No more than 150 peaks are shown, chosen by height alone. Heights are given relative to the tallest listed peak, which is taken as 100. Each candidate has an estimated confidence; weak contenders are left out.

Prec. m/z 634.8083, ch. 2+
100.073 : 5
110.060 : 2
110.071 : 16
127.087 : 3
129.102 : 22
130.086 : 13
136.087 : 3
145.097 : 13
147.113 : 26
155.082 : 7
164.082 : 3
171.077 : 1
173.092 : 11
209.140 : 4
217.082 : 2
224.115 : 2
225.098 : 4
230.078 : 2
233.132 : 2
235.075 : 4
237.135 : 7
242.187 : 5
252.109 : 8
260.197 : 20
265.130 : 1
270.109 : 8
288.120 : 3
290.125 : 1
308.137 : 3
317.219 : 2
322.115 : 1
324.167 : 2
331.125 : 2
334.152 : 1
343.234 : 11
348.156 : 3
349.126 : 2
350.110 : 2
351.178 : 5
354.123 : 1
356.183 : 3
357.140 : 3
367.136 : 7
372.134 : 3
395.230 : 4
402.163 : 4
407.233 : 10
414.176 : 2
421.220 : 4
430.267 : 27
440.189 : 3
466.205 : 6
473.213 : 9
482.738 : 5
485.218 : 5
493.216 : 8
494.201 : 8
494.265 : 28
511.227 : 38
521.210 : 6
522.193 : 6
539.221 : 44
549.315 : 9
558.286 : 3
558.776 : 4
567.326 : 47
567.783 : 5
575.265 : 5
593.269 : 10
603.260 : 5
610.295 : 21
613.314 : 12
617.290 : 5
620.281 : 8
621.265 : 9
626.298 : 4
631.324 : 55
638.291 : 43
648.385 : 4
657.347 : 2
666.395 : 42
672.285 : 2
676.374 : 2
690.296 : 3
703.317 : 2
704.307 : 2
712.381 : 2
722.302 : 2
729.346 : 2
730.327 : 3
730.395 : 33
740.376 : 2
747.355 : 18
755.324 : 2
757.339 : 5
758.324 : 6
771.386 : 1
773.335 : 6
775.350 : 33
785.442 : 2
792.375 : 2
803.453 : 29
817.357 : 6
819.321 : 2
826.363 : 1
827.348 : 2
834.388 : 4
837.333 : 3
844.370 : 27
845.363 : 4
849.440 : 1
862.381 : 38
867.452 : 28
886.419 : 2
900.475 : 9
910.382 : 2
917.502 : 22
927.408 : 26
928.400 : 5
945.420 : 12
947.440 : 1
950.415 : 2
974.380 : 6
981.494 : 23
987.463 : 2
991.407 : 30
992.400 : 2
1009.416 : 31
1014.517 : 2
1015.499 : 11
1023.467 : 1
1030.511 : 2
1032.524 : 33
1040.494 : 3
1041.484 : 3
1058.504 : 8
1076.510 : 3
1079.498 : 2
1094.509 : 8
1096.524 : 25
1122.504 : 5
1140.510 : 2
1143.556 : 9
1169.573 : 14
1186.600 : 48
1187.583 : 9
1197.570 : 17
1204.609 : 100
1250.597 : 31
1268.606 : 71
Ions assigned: 147.113 y1; 260.197 y2; 407.233 y3; 494.265 y4; 631.324 y5; 730.395 y6; 867.452 y7; 981.494 y8; 1096.524 y9; 1197.570 y10; 173.092 b2; 288.120 b3; 402.163 b4; 539.221 b5; 638.291 b6; 775.350 b7; 862.381 b8; 1009.416 b9; 1122.504 b10; 129.102 y1-H2O; 130.086 y1-NH3; 242.187 y2-H2O; 343.234 y3-CH4SO; 430.267 y4-CH4SO; 567.326 y5-CH4SO; 613.314 y5-H2O; 666.395 y6-CH4SO; 712.381 y6-H2O; 803.453 y7-CH4SO; 849.440 y7-H2O; 917.502 y8-CH4SO; 482.738 y8-NH3++; 1032.524 y9-CH4SO; 1079.498 y9-NH3; 155.082 b2-H2O; 270.109 b3-H2O; 521.210 b5-H2O; 522.193 b5-NH3; 620.281 b6-H2O; 621.265 b6-NH3; 757.339 b7-H2O; 758.324 b7-NH3; 844.370 b8-H2O; 845.363 b8-NH3; 945.420 b9-CH4SO; 991.407 b9-H2O; 1058.504 b10-CH4SO; 145.097 a2; 511.227 a5; 610.295 a6; 747.355 a7; 834.388 a8; 1094.509 a10; 626.298 precursor-NH3++; 1268.606 precursor; 209.140 int. HV-CO; 217.082 int. TD; 224.115 int. NH-CO; 225.098 int. HS; 230.078 int. DN; 235.075 int. SM[Oxidation]; 237.135 int. HV; 252.109 int. NH; 324.167 int. VHS; 331.125 int. TDN; 348.156 int. SM[Oxidation]L; 351.178 int. NHV; 354.123 int. HSM[Oxidation]-H2O; 367.136 int. DNH; 372.134 int. HSM[Oxidation]; 466.205 int. DNHV; 485.218 int. HSM[Oxidation]L; 110.071 imm(H)
Candidates, best first:
  ATDNHVHSM[Oxidation]LK: very strong, 99%
Modifications: oxidation on M9 | Formula: C52H85N17O18S | Monoisotopic mass: 1267.5979 Da | Share of listed intensity explained: 71% | Cleavages seen: 10 of 10 | From protein: Scavenger receptor class A member 3 (SCARA3, Q6AZY7) | Taxon: Homo sapiens | Neutral mass: 1267.602 Da

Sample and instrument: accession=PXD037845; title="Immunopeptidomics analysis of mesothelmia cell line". The sample under study is from Homo sapiens. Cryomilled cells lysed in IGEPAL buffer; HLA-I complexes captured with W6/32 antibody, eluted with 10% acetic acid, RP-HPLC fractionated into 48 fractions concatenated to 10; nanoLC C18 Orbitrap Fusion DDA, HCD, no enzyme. Sample preparation did not include digestion with a protease. Instrument of acquisition: Orbitrap Fusion.